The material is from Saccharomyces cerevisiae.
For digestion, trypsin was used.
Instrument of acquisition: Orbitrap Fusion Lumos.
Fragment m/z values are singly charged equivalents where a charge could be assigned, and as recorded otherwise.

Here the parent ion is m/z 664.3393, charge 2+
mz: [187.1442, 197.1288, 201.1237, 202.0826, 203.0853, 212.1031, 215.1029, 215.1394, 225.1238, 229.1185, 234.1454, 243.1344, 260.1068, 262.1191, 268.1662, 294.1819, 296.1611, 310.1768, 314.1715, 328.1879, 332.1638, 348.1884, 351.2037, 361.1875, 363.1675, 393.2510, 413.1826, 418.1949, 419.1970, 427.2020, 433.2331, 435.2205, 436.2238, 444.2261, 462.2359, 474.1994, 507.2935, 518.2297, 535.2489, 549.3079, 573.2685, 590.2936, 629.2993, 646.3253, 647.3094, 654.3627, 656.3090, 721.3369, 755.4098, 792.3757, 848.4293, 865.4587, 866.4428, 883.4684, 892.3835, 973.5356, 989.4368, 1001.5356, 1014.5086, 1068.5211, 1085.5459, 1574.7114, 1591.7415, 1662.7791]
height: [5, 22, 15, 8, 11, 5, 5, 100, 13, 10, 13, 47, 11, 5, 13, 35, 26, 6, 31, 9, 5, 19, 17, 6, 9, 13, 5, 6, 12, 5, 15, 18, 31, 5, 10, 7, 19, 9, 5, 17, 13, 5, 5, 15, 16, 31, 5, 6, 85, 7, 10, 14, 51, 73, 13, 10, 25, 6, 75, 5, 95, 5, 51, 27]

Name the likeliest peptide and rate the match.
ELAMQTFNVFK
P(correct): 0.99

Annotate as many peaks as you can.
294.1819 -> y2; 393.2510 -> y3; 507.2935 -> y4; 654.3627 -> y5; 755.4098 -> y6; 883.4684 -> y7; 1014.5086 -> y8; 1085.5459 -> y9; 243.1344 -> b2; 314.1715 -> b3; 573.2685 -> b5; 865.4587 -> y7-18; 866.4428 -> y7-17; 433.2331 -> y7-18^2; 1068.5211 -> y9-17; 225.1238 -> b2-18; 296.1611 -> b3-18; 427.2020 -> b4-18; 656.3090 -> b6-18; 215.1394 -> a2; 203.0853 -> int. AM; 260.1068 -> int. MQ; 262.1191 -> int. FN; 361.1875 -> int. FNV; 363.1675 -> int. TFN; 444.2261 -> int. LAMQ; 462.2359 -> int. TFNV

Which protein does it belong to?
ATP-dependent RNA helicase DBP10 (DBP10, Q12389), residues 218 to 228.

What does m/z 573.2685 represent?
m/z 573.2685 is labelled b5, which refers to the first 5 residues (ELAMQ), charge 1+.

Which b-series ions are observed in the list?
b2, b3 and b5.

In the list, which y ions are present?
y2, y3, y4, y5, y6, y7, y8 and y9.